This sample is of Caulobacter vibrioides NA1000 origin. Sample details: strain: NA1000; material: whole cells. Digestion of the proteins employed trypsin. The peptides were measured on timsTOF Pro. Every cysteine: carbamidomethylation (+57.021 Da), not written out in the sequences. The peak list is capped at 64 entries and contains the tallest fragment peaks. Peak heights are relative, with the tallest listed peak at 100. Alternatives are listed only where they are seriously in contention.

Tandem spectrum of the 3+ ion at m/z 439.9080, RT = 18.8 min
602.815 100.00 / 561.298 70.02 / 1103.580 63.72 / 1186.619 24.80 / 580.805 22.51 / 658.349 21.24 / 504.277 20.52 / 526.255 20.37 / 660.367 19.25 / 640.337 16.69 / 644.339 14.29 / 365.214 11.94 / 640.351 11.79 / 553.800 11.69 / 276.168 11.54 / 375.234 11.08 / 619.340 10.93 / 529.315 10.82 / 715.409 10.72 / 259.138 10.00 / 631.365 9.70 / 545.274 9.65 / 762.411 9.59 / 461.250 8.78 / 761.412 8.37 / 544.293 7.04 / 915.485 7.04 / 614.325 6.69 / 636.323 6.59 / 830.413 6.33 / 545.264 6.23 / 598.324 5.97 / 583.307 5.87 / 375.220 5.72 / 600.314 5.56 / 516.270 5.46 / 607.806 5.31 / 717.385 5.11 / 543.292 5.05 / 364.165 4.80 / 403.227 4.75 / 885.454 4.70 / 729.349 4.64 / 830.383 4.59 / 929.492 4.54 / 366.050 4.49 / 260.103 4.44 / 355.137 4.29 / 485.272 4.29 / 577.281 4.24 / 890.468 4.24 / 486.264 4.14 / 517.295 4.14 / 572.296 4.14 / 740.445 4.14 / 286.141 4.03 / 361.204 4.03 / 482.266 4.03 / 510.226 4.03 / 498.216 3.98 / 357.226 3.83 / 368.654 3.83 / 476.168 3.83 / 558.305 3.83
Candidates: {"LTGRETVGEVTR": 0.99}
Calculated mass: 1316.7048 Da; Explained intensity: 55%; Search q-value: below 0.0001; Measured neutral mass: 1316.702 Da; Stretches of unproven order: G3-E5
Fragment assignments:
m/z 276.168: y2
m/z 375.234: y3
m/z 504.277: y4
m/z 561.298: y5
m/z 660.367: y6
m/z 761.412: y7
m/z 1103.580: y10
m/z 602.815: y11^2
m/z 658.349: b6
m/z 572.296: b11^2
m/z 259.138: y2-17
m/z 357.226: y3-18
m/z 486.264: y4-18
m/z 543.292: y5-18
m/z 1186.619: y11-18
m/z 640.337: b6-18
m/z 286.141: int. VGE